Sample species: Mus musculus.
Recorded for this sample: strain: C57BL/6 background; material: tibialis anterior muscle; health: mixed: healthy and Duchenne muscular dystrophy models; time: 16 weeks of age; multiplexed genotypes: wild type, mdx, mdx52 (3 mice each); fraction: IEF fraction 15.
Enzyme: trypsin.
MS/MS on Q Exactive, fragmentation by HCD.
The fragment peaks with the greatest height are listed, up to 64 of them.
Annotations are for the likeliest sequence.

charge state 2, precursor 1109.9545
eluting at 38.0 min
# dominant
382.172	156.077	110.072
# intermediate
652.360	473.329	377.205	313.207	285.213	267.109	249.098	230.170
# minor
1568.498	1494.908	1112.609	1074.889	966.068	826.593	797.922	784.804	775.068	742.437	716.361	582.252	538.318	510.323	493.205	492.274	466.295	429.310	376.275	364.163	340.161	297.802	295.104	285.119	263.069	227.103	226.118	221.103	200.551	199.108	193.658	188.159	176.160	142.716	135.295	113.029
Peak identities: 156.077 -> y1 +H, 285.119 -> y2 +E, 382.172 -> y3 +P, 582.252 -> y5 +AE, 377.205 -> b1 +[TMT6plex]-M[Oxidation], 716.361 -> b4 +PQN, 267.109 -> y2-H2O, 364.163 -> y3-H2O, 493.205 -> y4-H2O, 538.318 -> b3-CH4SO, 652.360 -> b4-CH4SO, 199.108 -> internal EP-CO, 226.118 -> internal PQ, 227.103 -> internal EP, 263.069 -> internal M[Oxidation]D, 340.161 -> internal PQN, 110.072 -> immonium H, 230.170 -> intact tag
Putative IDs:
* [TMT6plex]-M[Oxidation]PQNPWESC[Carbamidomethyl]M[Oxidation]DAEPEH | 0.90
Modifications: a TMT 6/10/11-plex tag on the N-terminus, oxidation on M1, carbamidomethylation on C9 and oxidation on M10; Molecular formula: C89[13C]4H136N23[15N]O33S3; Calculated monoisotopic mass: 2217.8968 Da; Explained intensity: 70%; Backbone bonds with an ion: 6 of 15; Neutral mass: 2217.894 Da; Order not fixed by the main ion series: P2-N4, P5-D11, A12-E13